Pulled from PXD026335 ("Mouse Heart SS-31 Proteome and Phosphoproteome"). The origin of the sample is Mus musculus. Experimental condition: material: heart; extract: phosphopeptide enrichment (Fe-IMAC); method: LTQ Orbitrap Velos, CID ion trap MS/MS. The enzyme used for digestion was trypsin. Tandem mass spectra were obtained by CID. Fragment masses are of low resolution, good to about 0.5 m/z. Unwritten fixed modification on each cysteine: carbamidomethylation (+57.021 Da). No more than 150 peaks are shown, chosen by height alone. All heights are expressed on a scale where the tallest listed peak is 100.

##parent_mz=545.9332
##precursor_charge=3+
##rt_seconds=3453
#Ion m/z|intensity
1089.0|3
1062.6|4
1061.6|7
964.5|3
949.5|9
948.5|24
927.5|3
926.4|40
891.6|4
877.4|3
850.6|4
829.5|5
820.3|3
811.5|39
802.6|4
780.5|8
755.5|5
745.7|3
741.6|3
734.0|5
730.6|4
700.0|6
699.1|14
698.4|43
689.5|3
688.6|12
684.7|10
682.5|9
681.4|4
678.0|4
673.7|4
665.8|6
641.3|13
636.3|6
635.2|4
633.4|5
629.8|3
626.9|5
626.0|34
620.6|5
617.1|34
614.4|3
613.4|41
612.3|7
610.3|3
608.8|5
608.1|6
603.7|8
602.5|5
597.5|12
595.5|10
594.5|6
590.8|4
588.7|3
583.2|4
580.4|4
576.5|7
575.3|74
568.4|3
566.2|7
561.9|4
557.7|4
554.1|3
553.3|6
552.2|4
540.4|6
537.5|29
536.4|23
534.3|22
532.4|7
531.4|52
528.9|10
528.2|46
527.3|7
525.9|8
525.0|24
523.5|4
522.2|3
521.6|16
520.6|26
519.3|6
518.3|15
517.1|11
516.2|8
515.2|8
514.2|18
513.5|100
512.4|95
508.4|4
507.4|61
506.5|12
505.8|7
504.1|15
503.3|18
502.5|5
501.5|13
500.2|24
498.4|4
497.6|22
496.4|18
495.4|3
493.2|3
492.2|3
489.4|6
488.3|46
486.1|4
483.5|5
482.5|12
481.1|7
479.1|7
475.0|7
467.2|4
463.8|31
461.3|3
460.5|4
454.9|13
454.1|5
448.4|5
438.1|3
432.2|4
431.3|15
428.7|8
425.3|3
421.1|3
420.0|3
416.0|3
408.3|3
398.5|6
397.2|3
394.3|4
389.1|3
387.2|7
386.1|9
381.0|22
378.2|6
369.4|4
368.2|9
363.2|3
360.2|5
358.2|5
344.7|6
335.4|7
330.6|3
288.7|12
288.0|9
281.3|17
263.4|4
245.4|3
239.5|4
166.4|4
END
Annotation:
* 368.2 = b5-H2O+
* 386.1 = b5+
* 431.3 = y4+
* 432.2 = y4+ M+1
* 482.5 = b12-H3PO4++
* 488.3 = y5+
* 489.4 = y5+ M+1
* 496.4 = b7-H2O+
* 503.3 = y10-H2O++
* 512.4 = y10++
* 513.5 = precursor-H3PO4+++
* 514.2 = b7+
* 515.2 = b7+ M+1
* 531.4 = b12++
* 575.3 = y6+
* 597.5 = y12++
* 613.4 = b8+
* 614.4 = b8+ M+1
* 626.0 = y13++
* 682.5 = y14++ or b17-H3PO4++
* 877.4 = b10+
* 948.5 = b11+
* 949.5 = b11+ M+1
* 1061.6 = b12+
* 1062.6 = b12+ M+1
Proposed peptides:
- AGGSLGAVS(+79.97)PALSGGQAR	confident
PTMs: phosphorylation on S9
Molecular formula: C64H111N22O26P
Monoisotopic mass: 1634.7777 Da
Precursor error: +0.0 ppm
Matched intensity: 36%
Bonds covered: 9 of 17
Taxon: Mus musculus
Observed mass: 1634.778 Da
Termini: one end was not made by the enzyme